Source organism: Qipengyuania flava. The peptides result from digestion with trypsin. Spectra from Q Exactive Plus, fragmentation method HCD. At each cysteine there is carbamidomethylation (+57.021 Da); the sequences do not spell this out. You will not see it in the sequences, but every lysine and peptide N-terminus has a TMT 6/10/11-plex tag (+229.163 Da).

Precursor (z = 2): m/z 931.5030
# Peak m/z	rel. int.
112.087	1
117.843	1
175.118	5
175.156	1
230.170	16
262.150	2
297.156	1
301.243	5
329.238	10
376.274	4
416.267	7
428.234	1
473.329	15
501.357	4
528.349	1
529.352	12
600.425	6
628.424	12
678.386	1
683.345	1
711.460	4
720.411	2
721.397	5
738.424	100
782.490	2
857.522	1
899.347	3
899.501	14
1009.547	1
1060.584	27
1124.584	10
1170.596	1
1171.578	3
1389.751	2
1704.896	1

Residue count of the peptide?
Residue count: 16.

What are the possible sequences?
VSLVM[Oxidation]AYDPPAGALGR
P(correct): 99%
Not ruled out: none in contention

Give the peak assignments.
imm. R-17 at 112.087, y1 at 175.118, intact tag at 230.170, int. PAGA at 297.156, a1 at 301.243, b1 at 329.238, b2 at 416.267, a3 at 501.357, b3 at 529.352, a4 at 600.425, b4 at 628.424, b5-64 at 711.460, y8-17 at 721.397, y8 at 738.424, b6-64 at 782.490, precursor-64^2 at 899.501, b7 at 1009.547, b8-64 at 1060.584, b8 at 1124.584

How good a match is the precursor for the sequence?
The m/z should be 931.5058 in theory, so the error is -3.0 ppm.